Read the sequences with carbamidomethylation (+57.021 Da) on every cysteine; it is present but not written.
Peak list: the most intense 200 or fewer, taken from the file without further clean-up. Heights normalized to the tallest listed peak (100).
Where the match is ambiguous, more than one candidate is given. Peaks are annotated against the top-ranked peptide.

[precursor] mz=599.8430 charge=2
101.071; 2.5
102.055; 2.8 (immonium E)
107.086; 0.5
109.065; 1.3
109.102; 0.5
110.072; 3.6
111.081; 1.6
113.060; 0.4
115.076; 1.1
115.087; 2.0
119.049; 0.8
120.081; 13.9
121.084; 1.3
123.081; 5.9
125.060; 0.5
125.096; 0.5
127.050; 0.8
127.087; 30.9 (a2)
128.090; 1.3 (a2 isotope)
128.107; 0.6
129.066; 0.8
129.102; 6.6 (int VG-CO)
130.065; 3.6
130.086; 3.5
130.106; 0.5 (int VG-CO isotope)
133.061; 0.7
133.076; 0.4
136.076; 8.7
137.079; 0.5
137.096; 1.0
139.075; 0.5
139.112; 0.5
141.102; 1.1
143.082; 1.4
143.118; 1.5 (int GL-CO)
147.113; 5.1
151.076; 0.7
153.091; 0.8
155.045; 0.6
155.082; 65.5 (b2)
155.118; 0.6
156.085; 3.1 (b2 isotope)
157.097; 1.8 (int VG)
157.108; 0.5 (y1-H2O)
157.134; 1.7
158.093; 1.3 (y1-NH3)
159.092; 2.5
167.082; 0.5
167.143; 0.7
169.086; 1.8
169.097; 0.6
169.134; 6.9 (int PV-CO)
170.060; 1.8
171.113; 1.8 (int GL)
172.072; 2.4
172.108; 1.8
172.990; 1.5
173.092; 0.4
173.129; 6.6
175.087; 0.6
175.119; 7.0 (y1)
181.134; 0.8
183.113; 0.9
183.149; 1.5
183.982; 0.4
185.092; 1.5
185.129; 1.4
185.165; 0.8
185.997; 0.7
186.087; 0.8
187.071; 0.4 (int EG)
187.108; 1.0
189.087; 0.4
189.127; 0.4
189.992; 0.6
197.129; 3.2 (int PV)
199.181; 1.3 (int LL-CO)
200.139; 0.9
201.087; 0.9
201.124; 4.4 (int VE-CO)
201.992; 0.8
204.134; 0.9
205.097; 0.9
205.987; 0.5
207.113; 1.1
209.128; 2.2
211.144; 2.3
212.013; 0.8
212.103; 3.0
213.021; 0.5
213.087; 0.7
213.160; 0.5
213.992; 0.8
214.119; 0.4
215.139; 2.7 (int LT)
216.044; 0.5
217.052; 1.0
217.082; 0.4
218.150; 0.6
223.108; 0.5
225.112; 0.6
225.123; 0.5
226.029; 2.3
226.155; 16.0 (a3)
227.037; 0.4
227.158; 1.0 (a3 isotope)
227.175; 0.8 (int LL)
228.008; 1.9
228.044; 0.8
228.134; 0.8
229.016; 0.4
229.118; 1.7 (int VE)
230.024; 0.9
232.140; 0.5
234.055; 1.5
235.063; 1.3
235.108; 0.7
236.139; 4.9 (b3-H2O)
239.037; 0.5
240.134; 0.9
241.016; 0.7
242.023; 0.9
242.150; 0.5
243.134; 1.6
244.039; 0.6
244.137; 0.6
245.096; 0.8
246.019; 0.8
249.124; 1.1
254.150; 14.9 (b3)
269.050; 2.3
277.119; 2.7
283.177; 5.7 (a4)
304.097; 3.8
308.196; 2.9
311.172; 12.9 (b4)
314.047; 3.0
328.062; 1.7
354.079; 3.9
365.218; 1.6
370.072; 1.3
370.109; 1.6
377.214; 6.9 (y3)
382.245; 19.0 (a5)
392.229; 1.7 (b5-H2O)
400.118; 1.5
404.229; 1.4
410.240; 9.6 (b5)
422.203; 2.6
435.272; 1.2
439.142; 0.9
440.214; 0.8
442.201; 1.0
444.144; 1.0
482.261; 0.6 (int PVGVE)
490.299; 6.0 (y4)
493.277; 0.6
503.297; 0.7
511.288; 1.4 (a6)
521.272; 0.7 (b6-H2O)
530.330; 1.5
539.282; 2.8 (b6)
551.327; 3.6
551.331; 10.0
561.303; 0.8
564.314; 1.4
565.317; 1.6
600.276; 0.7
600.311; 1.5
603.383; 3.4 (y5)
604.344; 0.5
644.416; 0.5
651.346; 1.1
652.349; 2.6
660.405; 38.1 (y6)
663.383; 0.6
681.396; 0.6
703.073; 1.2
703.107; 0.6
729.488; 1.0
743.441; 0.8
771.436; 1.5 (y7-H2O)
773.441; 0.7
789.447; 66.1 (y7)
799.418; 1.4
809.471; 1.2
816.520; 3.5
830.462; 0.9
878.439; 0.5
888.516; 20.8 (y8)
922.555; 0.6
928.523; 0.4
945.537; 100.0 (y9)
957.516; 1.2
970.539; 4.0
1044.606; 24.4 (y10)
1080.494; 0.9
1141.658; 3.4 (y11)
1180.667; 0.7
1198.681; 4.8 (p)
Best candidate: GPVGVEGLLTTR, probability 0.99
Chemical formula: C52H91N15O17
Precursor error: -0.2 ppm
Intensity explained: 69%
Bond coverage: 10 of 11
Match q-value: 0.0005

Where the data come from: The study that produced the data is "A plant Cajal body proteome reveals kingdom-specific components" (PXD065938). Derived from Nicotiana benthamiana. Recorded for this sample: material: leaf; extract: streptavidin-enriched biotinylated proteins; treatment: biotin labelling; method: Q Exactive HF, top7; pooled peak list. Proteins were digested with trypsin. Charge deconvolution was applied to those fragments whose charge was readable.